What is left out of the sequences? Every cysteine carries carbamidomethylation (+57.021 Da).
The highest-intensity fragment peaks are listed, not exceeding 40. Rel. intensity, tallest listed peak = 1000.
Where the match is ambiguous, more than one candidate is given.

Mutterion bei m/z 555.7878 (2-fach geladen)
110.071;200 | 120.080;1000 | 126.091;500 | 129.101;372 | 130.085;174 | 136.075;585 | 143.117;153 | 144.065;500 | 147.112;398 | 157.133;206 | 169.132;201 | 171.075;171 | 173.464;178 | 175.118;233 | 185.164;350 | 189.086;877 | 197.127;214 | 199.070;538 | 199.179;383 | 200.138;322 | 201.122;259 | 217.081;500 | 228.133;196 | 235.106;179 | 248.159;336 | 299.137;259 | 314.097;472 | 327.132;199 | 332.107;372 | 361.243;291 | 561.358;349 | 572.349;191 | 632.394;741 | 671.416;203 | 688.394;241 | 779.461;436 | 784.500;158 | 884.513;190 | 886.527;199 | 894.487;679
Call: DTDFASILTK
Est. probability: 99%
Molecular formula: C49H79N11O18; Calculated monoisotopic mass: 1109.5605 Da; Precursor error: +0.5 ppm; Matched intensity: 56%; Bond coverage: 7 of 9; Observed mass: 1109.561 Da; Order not shown by the fragments: D1-T2, S6-I7
Ions assigned: immonium F (120.080); y1-H2O (129.101); y1-NH3 (130.085); y1 (147.112); a2 (189.086); b2-H2O (199.070); int(SI) (201.122); b2 (217.081); y2 (248.159); b3-H2O (314.097); b3 (332.107); y3 (361.243); y5 (561.358); y6 (632.394); y7 (779.461); y8 (894.487)

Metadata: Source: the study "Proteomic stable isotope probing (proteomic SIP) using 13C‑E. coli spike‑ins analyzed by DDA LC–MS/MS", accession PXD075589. Sample conditions: organism: mouse gut microbiome with Escherichia coli spike-in; material: feces peptides spiked with E. coli peptides; treatment: 13C-labeled E. coli peptide spike-in; dose: 50 atom% 13C. Protein cleavage by trypsin. Spectra were acquired by HCD fragmentation; the instrument was Orbitrap Fusion.